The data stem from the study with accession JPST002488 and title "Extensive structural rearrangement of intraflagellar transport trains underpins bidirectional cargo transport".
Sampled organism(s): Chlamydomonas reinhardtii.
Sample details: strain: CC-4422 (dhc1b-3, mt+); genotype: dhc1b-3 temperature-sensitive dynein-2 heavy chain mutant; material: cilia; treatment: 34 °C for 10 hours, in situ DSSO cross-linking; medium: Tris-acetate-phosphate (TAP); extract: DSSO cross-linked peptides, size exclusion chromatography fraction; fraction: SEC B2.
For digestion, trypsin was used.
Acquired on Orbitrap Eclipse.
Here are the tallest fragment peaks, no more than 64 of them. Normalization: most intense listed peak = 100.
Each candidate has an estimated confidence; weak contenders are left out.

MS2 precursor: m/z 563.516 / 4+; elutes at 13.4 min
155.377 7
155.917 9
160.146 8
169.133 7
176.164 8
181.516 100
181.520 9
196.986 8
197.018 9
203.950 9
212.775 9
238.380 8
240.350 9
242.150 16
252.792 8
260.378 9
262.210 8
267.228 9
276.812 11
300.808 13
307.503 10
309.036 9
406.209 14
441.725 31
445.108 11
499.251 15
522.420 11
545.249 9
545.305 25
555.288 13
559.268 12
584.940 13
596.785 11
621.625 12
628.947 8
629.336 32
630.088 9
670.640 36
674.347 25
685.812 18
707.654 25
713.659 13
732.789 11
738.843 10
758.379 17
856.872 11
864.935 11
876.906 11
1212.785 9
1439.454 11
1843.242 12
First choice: LQEQHFRDEADAHEAEAVR, 90%
Modified residues: none
Molecular formula: C94H143N31O34
Calculated monoisotopic mass: 2250.0414 Da
Intensity explained: 25%
Cleavages seen: 6 of 18
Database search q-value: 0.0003
Taxon: Chlamydomonas reinhardtii
Neutral mass: 2250.035 Da
Order taken from the database: L1-Q2, E3-Q4, H5-D11, A15-R19
What each peak is:
mz,ion
242.150,b2
406.209,y7^2
441.725,y8^2
499.251,b4
545.305,y5
584.940,y15^3
670.640,y17^3
674.347,y6
876.906,y15^2